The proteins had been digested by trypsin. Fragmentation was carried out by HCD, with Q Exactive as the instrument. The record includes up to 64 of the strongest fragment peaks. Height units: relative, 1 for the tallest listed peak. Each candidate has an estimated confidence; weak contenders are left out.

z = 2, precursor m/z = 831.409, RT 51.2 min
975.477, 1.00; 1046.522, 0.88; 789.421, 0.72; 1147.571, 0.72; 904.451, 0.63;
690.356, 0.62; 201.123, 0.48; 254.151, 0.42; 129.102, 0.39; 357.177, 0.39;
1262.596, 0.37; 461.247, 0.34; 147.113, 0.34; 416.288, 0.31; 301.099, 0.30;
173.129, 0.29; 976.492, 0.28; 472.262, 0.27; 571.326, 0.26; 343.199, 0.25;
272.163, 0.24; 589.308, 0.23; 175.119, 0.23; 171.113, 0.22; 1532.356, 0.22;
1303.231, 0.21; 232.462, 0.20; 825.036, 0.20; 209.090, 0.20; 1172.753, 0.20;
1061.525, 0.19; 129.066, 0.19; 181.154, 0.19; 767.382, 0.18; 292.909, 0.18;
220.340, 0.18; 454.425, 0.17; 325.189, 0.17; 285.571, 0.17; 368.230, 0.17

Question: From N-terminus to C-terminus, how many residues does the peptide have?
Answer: The peptide has 17 residues.

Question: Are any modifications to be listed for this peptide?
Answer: None.

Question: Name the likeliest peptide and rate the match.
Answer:
1) ASLGADTAADVTQAQSR [99%]

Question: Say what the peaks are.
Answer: 129.066 int(GA) | 171.113 int(LG) | 173.129 int(SL-28) | 175.119 y1 | 201.123 int(SL) | 254.151 b3-18 | 272.163 b3 | 357.177 int(LGAD) | 461.247 y4 | 589.308 y5 | 690.356 y6 | 789.421 y7 | 904.451 y8 | 975.477 y9 | 1046.522 y10 | 1147.571 y11 | 1262.596 y12

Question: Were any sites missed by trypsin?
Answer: There are none.

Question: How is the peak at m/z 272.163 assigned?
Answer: You are looking at b3 at m/z 272.163, which corresponds to the first 3 residues (ASL), charge 1+.